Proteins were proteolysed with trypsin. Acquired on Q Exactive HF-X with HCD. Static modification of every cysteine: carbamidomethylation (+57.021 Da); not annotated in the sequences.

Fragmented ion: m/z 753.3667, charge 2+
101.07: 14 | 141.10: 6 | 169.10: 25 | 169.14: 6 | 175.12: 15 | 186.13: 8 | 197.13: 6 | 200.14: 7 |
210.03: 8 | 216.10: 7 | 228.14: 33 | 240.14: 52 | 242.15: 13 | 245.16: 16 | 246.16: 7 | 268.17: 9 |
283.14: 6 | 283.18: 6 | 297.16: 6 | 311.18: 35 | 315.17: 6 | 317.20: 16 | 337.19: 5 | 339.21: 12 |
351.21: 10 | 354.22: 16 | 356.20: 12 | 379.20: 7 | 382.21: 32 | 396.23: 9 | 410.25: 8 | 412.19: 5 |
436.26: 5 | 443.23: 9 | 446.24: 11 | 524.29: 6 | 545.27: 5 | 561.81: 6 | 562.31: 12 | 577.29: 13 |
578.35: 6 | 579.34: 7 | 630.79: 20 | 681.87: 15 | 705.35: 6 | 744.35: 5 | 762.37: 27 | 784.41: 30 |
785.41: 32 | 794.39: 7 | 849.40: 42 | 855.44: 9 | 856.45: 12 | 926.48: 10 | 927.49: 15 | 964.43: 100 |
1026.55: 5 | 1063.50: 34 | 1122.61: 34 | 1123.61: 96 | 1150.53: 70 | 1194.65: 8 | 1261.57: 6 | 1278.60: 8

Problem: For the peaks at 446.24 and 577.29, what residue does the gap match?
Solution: The residue mass of methionine (M) is 131.04, which matches the gap of 131.05.

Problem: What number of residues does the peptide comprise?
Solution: Length: 15 residues.

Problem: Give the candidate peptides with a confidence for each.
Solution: GGIQSVDSGQMEAAR (99%)

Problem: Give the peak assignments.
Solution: 175.12: y1 | 246.16: y2 | 317.20: y3 | 446.24: y4 | 577.29: y5 | 705.35: y6 | 762.37: y7 | 849.40: y8 | 964.43: y9 | 1063.50: y10 | 1150.53: y11 | 1278.60: y12 | 228.14: b3 | 356.20: b4 | 443.23: b5 | 1261.57: y12-NH3 | 630.79: y12-H2O(2+) | 524.29: b6-H2O | 200.14: a3 | 216.10: int. QS | 242.15: int. IQ | 297.16: int. QSV-H2O | 315.17: int. QSV | 101.07: Q immonium